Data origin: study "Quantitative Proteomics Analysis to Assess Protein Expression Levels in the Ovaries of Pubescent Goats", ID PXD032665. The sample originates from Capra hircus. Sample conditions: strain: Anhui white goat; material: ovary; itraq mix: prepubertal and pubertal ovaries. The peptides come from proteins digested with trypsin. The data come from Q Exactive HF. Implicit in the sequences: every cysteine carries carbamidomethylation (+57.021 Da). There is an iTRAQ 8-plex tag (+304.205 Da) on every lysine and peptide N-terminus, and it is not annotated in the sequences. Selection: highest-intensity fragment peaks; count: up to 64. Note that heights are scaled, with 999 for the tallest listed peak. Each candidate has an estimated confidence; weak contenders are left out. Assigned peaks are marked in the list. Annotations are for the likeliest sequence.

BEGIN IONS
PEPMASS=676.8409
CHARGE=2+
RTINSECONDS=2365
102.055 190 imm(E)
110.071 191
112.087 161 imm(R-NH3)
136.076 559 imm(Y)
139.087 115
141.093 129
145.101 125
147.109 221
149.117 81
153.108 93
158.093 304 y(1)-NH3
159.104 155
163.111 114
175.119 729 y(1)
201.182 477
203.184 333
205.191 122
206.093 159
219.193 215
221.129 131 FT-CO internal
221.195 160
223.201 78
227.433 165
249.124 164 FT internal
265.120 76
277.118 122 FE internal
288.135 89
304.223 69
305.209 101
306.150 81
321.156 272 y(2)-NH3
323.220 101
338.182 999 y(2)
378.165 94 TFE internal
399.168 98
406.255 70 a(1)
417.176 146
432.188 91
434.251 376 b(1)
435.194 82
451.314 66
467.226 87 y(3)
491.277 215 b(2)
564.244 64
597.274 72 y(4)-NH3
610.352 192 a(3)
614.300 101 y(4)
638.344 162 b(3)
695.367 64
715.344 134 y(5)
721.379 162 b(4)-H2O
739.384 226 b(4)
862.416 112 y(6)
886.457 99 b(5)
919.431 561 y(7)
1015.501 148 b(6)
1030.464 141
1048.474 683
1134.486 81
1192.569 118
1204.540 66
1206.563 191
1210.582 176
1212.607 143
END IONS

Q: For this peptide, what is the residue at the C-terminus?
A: Arginine [R].

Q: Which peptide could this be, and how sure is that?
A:
1. EGFTFEYR (prob. 0.99)

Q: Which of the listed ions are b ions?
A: b1, b2, b3, b4, b5 and b6.

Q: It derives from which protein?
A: CCR4-NOT transcription complex subunit 3 (CNOT3, A0A452EQZ2), residues 718 to 725; number of other genes with the same peptide: 1.

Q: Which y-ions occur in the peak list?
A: y1, y2, y3, y4, y5, y6 and y7.

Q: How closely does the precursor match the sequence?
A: The computed m/z is 676.8430; the error is therefore -3.2 ppm.